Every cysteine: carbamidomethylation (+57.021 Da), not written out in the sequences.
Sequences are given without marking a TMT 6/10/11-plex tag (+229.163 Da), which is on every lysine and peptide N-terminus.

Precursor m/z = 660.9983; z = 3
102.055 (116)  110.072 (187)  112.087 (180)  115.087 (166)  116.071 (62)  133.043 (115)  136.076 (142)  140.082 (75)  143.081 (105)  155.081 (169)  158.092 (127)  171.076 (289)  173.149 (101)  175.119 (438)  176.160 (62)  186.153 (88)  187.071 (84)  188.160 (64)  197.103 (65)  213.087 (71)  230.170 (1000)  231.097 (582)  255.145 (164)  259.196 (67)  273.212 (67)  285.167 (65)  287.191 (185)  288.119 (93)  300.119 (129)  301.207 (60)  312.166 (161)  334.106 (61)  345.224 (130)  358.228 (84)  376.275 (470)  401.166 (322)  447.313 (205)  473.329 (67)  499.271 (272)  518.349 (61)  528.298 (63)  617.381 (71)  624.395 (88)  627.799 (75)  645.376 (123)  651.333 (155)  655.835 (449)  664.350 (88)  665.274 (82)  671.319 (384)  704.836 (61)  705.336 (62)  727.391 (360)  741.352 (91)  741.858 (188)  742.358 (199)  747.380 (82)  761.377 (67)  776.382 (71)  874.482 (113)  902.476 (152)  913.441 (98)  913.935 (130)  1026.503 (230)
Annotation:
mz,ion
230.17,tag ion
655.84,y13^2
175.12,y1
671.32,b5
727.39,y7
499.27,b3
1026.50,y10
742.36,b6
741.86,y15^2
287.19,b1
112.09,R-17 immonium
255.15,y2-17
312.17,y3-17
300.12,int P[Oxidation]GE
158.09,y1-17
102.06,E immonium
627.80,b11^2
259.20,a1
761.38,b14^2
285.17,int AGR
705.34,b13^2 M+1
704.84,b13^2
Proposed peptides:
1) GPN[Deamidated]GDAGRP[Oxidation]GEPGLMGPR (likely)
Neutral mass: 1979.973 Da

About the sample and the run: Species sampled: Homo sapiens. Cross-sectional case-control study comparing the corneal stroma proteome of eyes with low versus high myopia, using lenticules removed during small incision lenticule extraction surgery. Nine eyes per group were pooled into three mixtures per group, labelled with TMT and analysed together in one multiplex split into fractions; key proteins were validated by PRM. Sample details: run type: fraction series; material: corneal stroma tissue (surgical lenticule); clinical group: myopia; tmt channels: low myopia (3 pools) and high myopia (3 pools); fraction: fraction 2. Proteins were digested with trypsin. Measured on Q Exactive (HCD).